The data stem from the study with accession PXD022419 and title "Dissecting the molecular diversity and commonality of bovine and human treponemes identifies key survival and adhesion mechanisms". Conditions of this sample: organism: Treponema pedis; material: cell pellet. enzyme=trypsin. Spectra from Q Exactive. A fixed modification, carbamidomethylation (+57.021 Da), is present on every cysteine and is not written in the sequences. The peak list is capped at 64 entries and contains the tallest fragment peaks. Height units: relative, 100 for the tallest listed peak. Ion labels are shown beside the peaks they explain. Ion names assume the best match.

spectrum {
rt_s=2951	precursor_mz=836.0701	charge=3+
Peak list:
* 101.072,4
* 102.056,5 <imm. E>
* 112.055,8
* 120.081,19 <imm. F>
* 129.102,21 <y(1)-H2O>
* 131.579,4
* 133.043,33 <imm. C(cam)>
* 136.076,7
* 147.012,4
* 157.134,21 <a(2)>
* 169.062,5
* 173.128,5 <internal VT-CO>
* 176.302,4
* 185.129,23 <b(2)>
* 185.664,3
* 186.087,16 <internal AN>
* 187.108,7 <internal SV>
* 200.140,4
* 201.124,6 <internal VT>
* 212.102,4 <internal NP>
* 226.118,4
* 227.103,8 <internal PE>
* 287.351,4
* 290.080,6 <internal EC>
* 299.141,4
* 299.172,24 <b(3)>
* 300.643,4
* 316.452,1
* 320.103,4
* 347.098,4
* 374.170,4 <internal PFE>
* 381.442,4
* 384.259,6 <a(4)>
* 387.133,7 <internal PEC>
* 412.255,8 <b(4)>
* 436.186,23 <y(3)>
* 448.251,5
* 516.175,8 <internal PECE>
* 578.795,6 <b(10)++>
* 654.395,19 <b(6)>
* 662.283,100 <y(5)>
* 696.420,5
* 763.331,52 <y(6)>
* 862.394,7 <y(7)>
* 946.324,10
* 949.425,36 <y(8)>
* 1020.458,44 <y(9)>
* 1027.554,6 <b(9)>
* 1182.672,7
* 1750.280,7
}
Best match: LANLKNPFEEGCIASVTPECEK 99%
Formula: C107H172N28O37S2
Monoisotopic mass: 2505.1880 Da
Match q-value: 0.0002
Source protein: Oligoendopeptidase F (TPE_0617, S5ZYI4)
Position in protein: 545-566
Order not fixed by the main ion series: L1-A2, K5-N6, P7-E9, G11-I13, P18-E19, C20-K22